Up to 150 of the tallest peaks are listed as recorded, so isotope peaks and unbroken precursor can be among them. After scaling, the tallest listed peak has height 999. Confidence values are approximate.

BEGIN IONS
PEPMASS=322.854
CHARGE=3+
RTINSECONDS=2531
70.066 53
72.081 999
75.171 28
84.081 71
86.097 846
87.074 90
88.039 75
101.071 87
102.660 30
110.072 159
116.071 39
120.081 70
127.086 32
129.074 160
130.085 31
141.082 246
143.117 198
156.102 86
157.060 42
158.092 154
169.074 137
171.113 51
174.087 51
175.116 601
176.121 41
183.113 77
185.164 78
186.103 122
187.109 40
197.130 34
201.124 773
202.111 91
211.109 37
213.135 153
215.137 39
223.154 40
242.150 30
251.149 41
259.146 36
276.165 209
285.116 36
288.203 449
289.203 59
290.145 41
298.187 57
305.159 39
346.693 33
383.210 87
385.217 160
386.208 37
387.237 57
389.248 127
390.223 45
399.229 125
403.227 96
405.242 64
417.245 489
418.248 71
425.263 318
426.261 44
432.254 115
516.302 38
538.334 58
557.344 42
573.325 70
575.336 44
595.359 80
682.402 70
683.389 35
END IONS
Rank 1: VANSGIHIR
Est. probability: 99%
Next best: -
PTMs: none | Formula: C41H71N15O12 | Explained intensity: 47% | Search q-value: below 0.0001 | Protein's organism: Streptococcus pneumoniae | Observed mass: 965.540 Da | Order taken from the database: V1-A2, G5-I6
Matched peaks: 72.08 is V immonium, 86.10 is L/I immonium, 175.12 is y1, 288.20 is y2, 425.26 is y3, 143.12 is a2, 110.07 is H immonium, 158.09 is y1-NH3, 213.14 is y3^2+, 595.36 is y5, 682.40 is y6, 289.20 is y2 isotope, 298.19 is y5^2+, 171.11 is b2, 251.15 is internal IH, 176.12 is y1 isotope, 223.15 is internal IH-CO

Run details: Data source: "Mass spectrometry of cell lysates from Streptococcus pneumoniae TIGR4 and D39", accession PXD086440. Organisms in this study: Streptococcus pneumoniae TIGR4 and Streptococcus pneumoniae D39. The enzyme used for digestion was trypsin. Instrument used: Q Exactive HF.